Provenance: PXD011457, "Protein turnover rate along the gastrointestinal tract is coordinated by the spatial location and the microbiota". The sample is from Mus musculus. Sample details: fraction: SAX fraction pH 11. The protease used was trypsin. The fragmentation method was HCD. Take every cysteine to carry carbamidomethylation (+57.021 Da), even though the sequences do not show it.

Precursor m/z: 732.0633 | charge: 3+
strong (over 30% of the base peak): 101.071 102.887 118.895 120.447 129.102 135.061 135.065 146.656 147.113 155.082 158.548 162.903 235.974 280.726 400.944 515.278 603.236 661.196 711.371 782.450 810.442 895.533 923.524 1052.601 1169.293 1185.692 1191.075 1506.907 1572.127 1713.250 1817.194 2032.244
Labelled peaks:
| m/z | ion |
|---|---|
| 147.113 | y1 +K |
| 515.278 | y9²⁺ |
| 155.082 | b2 +GP |
| 711.371 | b7 |
| 810.442 | b8 +V |
| 923.524 | b9 +L |
| 129.102 | y1-H2O |
| 782.450 | a8 |
| 895.533 | a9 |
| 101.071 | immonium Q |
Top candidate: GPEIRTGVLQGGPESEVEIVK
Chance of being right: 0.90
PTMs: none
Chemical formula: C95H160N26O33
Calculated mass: 2193.1641 Da
Matched intensity: 35%
Source protein: Pyruvate kinase PKLR (Pklr, P53657)
Organism: Mus musculus